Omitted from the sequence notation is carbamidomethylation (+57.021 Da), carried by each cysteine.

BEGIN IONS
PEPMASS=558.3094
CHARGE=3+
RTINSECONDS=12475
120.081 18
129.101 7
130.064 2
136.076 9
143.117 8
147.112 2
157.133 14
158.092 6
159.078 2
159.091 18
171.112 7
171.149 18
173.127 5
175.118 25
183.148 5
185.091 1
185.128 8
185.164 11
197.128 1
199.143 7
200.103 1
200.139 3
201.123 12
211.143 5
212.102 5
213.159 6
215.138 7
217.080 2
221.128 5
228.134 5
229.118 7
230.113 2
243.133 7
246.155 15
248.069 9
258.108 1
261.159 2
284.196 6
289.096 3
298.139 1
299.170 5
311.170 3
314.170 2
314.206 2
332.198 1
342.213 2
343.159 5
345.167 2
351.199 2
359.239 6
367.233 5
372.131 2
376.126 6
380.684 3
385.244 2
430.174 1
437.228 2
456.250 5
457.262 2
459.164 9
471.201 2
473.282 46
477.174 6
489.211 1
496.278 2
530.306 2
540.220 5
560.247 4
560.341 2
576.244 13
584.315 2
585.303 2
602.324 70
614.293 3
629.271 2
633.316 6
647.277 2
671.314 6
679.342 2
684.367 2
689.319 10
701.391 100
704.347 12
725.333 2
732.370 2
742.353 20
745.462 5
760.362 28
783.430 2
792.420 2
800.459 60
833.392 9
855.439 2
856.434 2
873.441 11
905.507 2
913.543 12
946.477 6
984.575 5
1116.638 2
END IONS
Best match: SCQTVLAIVVENLAR 90%
Elemental formula: C71H125N21O23S
Theoretical neutral mass: 1671.8978 Da
Precursor error: +5.1 ppm
Explained intensity: 74%
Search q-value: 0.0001
Measured neutral mass: 1671.906 Da
Order taken from the database: S1-C2
Marked peaks: 157.133: internal LA-CO; 158.092: y1-NH3; 171.149: internal VV-CO; 173.127: internal TV-CO; 175.118: y1; 185.128: internal LA; 185.164: internal VL-CO; 199.143: internal VV; 200.139: internal NL-CO; 201.123: internal TV; 212.102: internal QT-H2O; 213.159: internal VL; 228.134: internal NL; 229.118: internal VE; 230.113: internal QT; 246.155: y2; 248.069: b2; 284.196: internal VLA; 289.096: internal CQ; 299.170: internal NLA; 314.206: internal TVL; 342.213: y3-NH3; 343.159: internal VEN; 351.199: y6++; 359.239: y3; 376.126: b3; 385.244: internal TVLA; 456.250: y4-NH3; 459.164: b4-H2O; 473.282: y4; 477.174: b4; 489.211: internal CQTV; 576.244: b5; 584.315: y5-H2O; 602.324: y5; 671.314: b6-H2O; 684.367: y6-NH3; 689.319: b6; 701.391: y6; 732.370: a7; 742.353: b7-H2O; 760.362: b7; 783.430: y7-NH3; 800.459: y7; 855.439: b8-H2O; 873.441: b8; 913.543: y8; 984.575: y9

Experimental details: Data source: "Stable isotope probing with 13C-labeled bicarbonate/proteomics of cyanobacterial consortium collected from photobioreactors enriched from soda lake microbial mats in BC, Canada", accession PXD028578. Protease for the digest: trypsin. Spectra from Q Exactive, fragmentation method HCD.